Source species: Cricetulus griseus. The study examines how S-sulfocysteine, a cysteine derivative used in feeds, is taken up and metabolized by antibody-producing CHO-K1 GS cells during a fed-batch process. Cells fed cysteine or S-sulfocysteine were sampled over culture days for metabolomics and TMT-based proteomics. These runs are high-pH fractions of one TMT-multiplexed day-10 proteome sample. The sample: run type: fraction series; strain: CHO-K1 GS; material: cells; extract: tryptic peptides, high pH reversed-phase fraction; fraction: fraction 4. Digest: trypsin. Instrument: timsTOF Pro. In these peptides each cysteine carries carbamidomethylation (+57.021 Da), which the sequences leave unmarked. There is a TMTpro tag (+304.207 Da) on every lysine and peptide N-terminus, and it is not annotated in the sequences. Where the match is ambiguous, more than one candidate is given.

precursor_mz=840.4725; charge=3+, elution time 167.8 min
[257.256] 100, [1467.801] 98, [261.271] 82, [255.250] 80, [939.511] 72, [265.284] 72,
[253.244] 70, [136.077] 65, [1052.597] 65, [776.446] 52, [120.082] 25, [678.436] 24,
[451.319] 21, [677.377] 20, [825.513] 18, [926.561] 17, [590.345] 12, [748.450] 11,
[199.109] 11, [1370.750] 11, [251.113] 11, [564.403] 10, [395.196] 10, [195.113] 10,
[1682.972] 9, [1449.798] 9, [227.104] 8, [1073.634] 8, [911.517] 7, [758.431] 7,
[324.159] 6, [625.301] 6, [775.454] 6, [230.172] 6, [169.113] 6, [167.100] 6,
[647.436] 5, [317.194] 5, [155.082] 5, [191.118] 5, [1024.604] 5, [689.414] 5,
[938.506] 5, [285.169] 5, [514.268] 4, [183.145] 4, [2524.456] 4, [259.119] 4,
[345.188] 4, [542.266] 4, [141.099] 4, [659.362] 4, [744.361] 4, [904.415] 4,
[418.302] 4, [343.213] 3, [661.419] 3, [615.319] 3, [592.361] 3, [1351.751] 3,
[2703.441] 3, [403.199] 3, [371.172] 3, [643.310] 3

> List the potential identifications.
IGDSVYLPPEAFTFNLK 0.99

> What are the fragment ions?
451.32	y(1)
564.40	y(2)
825.51	y(4)
926.56	y(5)
1073.63	y(6)
1370.75	y(9)
1467.80	y(10)
418.30	b(1)
590.35	b(3)
677.38	b(4)
776.45	b(5)
939.51	b(6)
1052.60	b(7)
661.42	y(3)-NH3
1449.80	y(10)-H2O
659.36	b(4)-H2O
758.43	b(5)-H2O
748.45	a(5)
911.52	a(6)
1024.60	a(7)
195.11	internal PP
199.11	internal PE-CO
227.10	internal PE
643.31	internal PPEAFT
120.08	immonium F
136.08	immonium Y

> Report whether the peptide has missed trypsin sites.
No site was missed.

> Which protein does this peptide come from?
DNA (cytosine-5)-methyltransferase 1 (H671_4g12469, A0A061I9I5), residues 1343 to 1359 (not unique: other genes encoding it, 3).

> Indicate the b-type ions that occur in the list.
b1, b3, b4, b5, b6 and b7.

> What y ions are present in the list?
y1, y2, y4, y5, y6, y9 and y10.